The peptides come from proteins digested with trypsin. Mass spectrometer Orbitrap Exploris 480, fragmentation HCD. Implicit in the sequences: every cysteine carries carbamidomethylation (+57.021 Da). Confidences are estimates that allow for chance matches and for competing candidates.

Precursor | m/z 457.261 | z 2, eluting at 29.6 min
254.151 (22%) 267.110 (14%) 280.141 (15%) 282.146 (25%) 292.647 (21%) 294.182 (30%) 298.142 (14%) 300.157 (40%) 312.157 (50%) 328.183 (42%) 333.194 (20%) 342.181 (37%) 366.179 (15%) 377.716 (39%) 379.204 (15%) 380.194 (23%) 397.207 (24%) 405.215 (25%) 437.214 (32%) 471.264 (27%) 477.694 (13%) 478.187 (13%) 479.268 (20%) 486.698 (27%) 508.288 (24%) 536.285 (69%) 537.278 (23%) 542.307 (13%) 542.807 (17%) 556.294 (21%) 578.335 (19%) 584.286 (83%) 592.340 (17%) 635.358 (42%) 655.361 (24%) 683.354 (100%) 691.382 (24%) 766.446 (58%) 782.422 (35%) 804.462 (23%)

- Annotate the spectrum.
  282.146 (internal GLE-18); 292.647 (b5^2+); 300.157 (internal GLE); 342.181 (b6^2+); 366.179 (internal EHV); 380.194 (internal LEH); 437.214 (internal GLEH); 556.294 (a5); 578.335 (y5-18); 584.286 (b5); 655.361 (a6); 683.354 (b6); 766.446 (y7); 782.422 (b7)

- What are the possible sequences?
  FGLEHVVL (probable, 90%)

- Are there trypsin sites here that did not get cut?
  None present.

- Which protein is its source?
  Aspartate--tRNA(Asp/Asn) ligase (aspS, Q1D3C3), residues 299 to 306.

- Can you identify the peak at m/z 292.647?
  m/z 292.647 = b5^2+; the first 5 residues (FGLEH), charge 2+.

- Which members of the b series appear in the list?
  b5, b6 and b7.